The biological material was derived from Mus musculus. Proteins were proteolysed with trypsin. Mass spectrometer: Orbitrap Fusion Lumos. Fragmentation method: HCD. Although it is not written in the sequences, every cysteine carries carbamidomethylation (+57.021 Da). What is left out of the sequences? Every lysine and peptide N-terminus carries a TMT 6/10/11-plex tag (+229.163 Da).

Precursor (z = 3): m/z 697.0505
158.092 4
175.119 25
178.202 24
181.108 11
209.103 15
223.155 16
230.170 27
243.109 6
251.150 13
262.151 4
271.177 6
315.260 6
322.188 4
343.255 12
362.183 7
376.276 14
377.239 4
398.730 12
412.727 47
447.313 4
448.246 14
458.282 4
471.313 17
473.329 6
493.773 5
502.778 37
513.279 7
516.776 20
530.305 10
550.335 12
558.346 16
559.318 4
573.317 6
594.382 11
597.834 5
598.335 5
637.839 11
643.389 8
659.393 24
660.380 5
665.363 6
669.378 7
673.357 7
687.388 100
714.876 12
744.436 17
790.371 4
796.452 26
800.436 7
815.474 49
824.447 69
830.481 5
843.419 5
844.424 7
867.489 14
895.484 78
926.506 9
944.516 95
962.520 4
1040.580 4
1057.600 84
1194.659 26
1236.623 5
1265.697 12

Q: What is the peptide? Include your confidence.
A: LQSEHAHLEATINQLR, secure, 99%

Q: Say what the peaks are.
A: 175.119 -> y1+ +R; 530.305 -> y4+ +NQL; 643.389 -> y5+ +I; 744.436 -> y6+ +T; 815.474 -> y7+ +A; 944.516 -> y8+ +E; 1057.600 -> y9+ +L; 1194.659 -> y10+ +H; 597.834 -> y10++; 1265.697 -> y11+ +A; 343.255 -> b1+ +L; 471.313 -> b2+ +Q; 558.346 -> b3+ +S; 687.388 -> b4+ +E; 824.447 -> b5+ +H; 412.727 -> b5++; 895.484 -> b6+ +A; 448.246 -> b6++; 516.776 -> b7++ +H; 573.317 -> b8++ +L; 637.839 -> b9++ +E; 673.357 -> b10++ +A; 158.092 -> y1-NH3+; 271.177 -> y2-NH3+; 513.279 -> y4-NH3+; 926.506 -> y8-H2O+; 1040.580 -> y9-NH3+; 669.378 -> b4-H2O+; 714.876 -> b11-H2O++; 315.260 -> a1+; 659.393 -> a4+; 796.452 -> a5+; 867.489 -> a6+; 181.108 -> internal HA-CO; 209.103 -> internal HA; 223.155 -> internal HL-CO; 243.109 -> internal NQ; 251.150 -> internal HL; 322.188 -> internal AHL; 230.170 -> cleaved tag; 598.335 -> y10++ isotope

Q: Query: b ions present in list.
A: b1, b2, b3, b4, b5, b6, b7, b8, b9 and b10.

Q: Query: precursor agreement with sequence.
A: Calculated m/z 697.0499 implies an error of +0.9 ppm.